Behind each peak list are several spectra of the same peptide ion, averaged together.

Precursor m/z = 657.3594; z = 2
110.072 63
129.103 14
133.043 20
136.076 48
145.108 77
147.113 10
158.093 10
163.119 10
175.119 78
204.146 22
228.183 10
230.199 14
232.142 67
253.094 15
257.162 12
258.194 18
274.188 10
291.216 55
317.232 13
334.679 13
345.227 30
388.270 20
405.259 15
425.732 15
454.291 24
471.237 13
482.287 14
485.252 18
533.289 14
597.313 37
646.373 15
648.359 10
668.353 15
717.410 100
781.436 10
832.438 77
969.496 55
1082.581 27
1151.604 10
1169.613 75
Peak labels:
- 175.119: y1 +R
- 274.188: y2 +V
- 533.289: y4 +C[+57.0215]V
- 646.373: y5 +L
- 717.410: y6 +A
- 832.438: y7 +D
- 969.496: y8 +H
- 485.252: y8²⁺
- 1082.581: y9 +L
- 232.142: b1 +[+144.1021]-S
- 345.227: b2 +L
- 482.287: b3 +H
- 597.313: b4 +D
- 668.353: b5 +A
- 334.679: b5²⁺
- 781.436: b6 +L
- 471.237: b7²⁺ +C[+57.0215]
- 158.093: y1-NH3
- 257.162: y2-NH3
- 204.146: a1
- 317.232: a2
- 454.291: a3
- 648.359: p-H2O²⁺
- 253.094: HD internal
- 110.072: imm(H)
- 133.043: imm(C(cam))
- 145.108: tag ion
Interpretation: [+144.1021]-SLHDALC[+57.0215]VVR - 99%
Mods: an iTRAQ 4-plex tag on the N-terminus and carbamidomethylation on C7
Formula: C53[13C]3H96N17[15N]O16S
Theoretical neutral mass: 1312.7043 Da
Explained intensity: 73%
Bond coverage: 9 of 9

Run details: Source organism: Plasmodium falciparum. Note that fragmentation was by HCD.